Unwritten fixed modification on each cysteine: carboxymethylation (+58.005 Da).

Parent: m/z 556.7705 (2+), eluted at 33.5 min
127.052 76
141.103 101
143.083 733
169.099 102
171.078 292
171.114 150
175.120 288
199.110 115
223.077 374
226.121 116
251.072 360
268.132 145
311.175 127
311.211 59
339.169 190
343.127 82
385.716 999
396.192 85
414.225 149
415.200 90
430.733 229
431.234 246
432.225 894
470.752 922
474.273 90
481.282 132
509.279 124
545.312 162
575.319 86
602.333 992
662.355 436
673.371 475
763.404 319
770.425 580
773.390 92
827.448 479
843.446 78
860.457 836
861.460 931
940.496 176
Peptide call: GDP(ox)GPAGLP(ox)GSR
Est. probability: 75%
Runners-up: something else (25%)
Precursor neutral mass: 1111.526 Da
Assigned peaks: y(1) 175.120, y(4) 432.225, y(5) 545.312, y(6) 602.333, y(7) 673.371, y(8) 770.425, y(8)++ 385.716, y(9) 827.448, y(9)++ 414.225, y(10) 940.496, y(10)++ 470.752, b(4) 343.127, y(4)-NH3 415.200, int PA-CO 141.103, int P(ox)G-CO 143.083, int PA 169.099, int P(ox)G 171.078, int GL 171.114, int GPA 226.121, int P(ox)GP 268.132, int P(ox)GPA 339.169, int P(ox)GPAG 396.192, int P(ox)GPAGL 509.279

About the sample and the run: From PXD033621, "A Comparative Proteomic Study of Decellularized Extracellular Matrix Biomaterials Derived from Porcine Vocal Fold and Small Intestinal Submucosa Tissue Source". Material from Sus scrofa was analysed. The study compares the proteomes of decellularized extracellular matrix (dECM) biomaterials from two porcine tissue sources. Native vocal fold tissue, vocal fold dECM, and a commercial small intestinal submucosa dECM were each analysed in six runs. Recorded for this sample: material: small intestinal submucosa; treatment: decellularized (commercial). Digestion: trypsin. What were the spectra measured on? Orbitrap Fusion.